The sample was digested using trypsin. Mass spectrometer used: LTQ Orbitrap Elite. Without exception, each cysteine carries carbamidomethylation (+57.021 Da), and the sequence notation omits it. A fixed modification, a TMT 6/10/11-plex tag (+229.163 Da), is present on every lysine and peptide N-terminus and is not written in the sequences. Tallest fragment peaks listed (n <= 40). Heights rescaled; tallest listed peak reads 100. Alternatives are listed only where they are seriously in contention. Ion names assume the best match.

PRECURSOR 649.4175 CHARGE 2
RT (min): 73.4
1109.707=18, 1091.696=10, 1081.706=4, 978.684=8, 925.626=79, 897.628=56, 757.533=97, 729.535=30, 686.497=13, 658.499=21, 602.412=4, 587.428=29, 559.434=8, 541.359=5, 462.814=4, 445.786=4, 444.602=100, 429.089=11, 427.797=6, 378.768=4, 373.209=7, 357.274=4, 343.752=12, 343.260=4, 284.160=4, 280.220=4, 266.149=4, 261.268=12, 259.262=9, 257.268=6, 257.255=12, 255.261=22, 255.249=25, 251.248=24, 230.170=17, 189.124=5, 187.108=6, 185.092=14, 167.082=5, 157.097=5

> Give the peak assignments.
y2 at 189.124, y4 at 373.209, b1 at 587.428, b2 at 686.497, b3 at 757.533, b4++ at 427.797, b5 at 925.626, b7 at 1109.707, b7-H2O at 1091.696, a1 at 559.434, a2 at 658.499, a3 at 729.535, a5 at 897.628, int(PS-CO) at 157.097, int(PS-H2O) at 167.082, int(PS) at 185.092, int(SV) at 187.108, int(PAP) at 266.149, int(PSV) at 284.160, intact tag at 230.170

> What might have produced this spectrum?
KVAPAPSVA, 0.99

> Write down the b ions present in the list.
b1, b2, b3, b4, b5 and b7.

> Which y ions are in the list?
y2 and y4.

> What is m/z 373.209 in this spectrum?
At m/z 373.209: y4, corresponding to the last 4 residues (PSVA), charge 1+.